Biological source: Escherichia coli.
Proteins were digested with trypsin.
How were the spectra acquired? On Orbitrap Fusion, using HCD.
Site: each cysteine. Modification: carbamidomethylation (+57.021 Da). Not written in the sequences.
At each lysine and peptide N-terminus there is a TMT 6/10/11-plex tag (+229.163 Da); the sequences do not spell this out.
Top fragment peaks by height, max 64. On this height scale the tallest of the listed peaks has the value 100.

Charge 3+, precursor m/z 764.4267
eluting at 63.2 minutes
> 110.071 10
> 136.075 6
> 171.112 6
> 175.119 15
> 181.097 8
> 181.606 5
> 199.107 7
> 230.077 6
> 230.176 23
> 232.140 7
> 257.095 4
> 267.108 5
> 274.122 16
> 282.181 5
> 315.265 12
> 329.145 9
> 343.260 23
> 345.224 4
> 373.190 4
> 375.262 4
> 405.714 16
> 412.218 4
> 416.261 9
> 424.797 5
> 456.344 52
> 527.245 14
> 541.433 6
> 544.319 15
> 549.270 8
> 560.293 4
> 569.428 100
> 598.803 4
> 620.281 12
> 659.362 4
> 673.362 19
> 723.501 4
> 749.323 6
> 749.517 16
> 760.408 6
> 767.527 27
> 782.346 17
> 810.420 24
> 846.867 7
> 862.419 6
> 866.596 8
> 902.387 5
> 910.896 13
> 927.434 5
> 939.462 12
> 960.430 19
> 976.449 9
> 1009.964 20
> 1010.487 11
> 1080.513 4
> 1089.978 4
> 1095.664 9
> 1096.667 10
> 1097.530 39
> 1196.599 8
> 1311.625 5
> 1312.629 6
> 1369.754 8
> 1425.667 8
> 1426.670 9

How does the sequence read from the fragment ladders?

Precursor m/z 764.4267, charge 3+, neutral mass 2290.258 Da.

y ladder, read from the C-terminal end, beginning with water plus a proton (19.018):
y1 175.119: +156.101 = R
y2 232.140: +57.021 = G
y3 345.224: +113.084 = L/I
y4 416.261: +71.037 = A
y5 544.319: +128.058 = Q
y6 673.362: +129.043 = E
y7 810.420: +137.058 = H
y8 939.462: +129.042 = E
y10 1097.530: +158.068 = a gap (could be A + S, or G + T, in either order)
y11 1196.599: +99.069 = V
y12 1311.625: +115.026 = D
y13 1425.667: +114.042 = N
Beyond the last y ion, up to the whole peptide (MH+): 865.60 = a gap that this step does not resolve

The b ions, taken from the N-terminus, build up from a proton (1.007):
b? 767.527: +766.520 = a gap that this step does not resolve
b? 866.596: +99.069 = V
b? 1095.664: +229.068 = a gap (could be D + N, in either order)

That gives [766.520]VNDV[158.068]EHEQALGR; these steps do not settle the rest. Mass does not tell L from I, so L stands for either.

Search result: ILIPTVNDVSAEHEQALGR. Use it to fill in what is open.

766.520: (tmt)-ILIPT, 766.516 by calculation
158.068: SA, 158.069 by calculation
Calculated mass 2290.248 Da; observed 2290.258 Da.

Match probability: 99%
Fragment matches: [(110.07, "imm H"), (171.11, "int. LG"), (175.12, "y1"), (181.10, "int. PT-18"), (199.11, "int. PT"), (230.08, "int. ND"), (232.14, "y2"), (267.11, "int. EH"), (329.15, "int. VND"), (345.22, "y3"), (405.71, "y7(2+)"), (412.22, "int. PTVN"), (416.26, "y4"), (527.25, "int. PTVND"), (544.32, "y5"), (549.27, "y10(2+)"), (598.80, "y11(2+)"), (673.36, "y6"), (749.52, "b5-18"), (767.53, "b5"), (810.42, "y7"), (866.60, "b6"), (939.46, "y8"), (1080.51, "y10-17"), (1095.66, "b8"), (1096.67, "b8+i"), (1097.53, "y10"), (1196.60, "y11"), (1311.63, "y12"), (1312.63, "y12+i"), (1425.67, "y13"), (1426.67, "y13+i")]